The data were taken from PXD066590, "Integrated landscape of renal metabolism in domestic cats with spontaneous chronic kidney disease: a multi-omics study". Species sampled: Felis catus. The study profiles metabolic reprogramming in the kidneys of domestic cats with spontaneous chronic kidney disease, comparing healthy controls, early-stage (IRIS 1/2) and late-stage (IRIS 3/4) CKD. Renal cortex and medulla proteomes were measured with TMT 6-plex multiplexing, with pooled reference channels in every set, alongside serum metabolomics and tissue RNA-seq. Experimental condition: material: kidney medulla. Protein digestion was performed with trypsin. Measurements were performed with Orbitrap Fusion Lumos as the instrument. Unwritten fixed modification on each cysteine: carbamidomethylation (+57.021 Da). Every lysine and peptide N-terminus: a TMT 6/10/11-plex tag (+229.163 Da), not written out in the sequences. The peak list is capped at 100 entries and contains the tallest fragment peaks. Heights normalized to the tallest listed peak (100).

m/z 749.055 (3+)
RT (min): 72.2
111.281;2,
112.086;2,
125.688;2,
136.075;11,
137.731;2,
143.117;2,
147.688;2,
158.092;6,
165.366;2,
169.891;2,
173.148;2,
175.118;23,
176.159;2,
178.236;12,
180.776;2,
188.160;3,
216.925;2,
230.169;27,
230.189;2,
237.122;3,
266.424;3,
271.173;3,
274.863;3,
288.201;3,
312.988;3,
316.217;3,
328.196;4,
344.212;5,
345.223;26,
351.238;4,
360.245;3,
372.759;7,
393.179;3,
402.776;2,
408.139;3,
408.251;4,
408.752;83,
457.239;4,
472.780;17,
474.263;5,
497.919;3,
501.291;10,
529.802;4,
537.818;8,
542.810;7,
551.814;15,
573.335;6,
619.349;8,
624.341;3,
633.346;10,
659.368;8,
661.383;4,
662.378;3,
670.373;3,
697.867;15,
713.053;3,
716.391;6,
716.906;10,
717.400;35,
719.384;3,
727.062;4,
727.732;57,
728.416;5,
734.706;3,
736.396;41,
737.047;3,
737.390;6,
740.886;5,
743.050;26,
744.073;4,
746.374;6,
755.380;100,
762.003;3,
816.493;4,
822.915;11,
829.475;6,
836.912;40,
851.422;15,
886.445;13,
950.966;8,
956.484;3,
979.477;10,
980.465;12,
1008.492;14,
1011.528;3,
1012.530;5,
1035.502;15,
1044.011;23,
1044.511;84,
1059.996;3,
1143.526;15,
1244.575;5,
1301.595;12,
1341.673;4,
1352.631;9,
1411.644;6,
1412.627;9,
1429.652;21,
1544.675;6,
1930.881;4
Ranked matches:
1) NKDQGTYEDYVEGLR | 99%
Calculated monoisotopic mass: 2244.1428 Da
Explained intensity: 59%
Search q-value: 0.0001
Organism: Felis catus
Residues the ladder does not order: none
Peak identities:
mz,ion
112.086,Imm-R-NH3
136.075,Imm-Y
158.092,y1-NH3
175.118,y1
230.169,cleaved tag
271.173,y2-NH3
288.201,y2
316.217,a1
328.196,y3-NH3
344.212,b1
345.223,y3
351.238,b2^2
408.139,internal YED
408.752,b3^2
457.239,y4-NH3
472.780,b4^2
474.263,y4
501.291,b5^2
542.810,b6-H2O^2
551.814,b6^2
573.335,y5
624.341,b7-H2O^2
633.346,b7^2
697.867,b8^2
736.396,y6
743.050,precursor-H2O^3
746.374,b9-H2O^2
755.380,b9^2
816.493,b3
836.912,b10^2
851.422,y7
886.445,b11^2
950.966,b12^2
979.477,b13^2
980.465,y8
1143.526,y9
1244.575,y10
1301.595,y11
1411.644,y12-H2O
1412.627,y12-NH3
1429.652,y12
1544.675,y13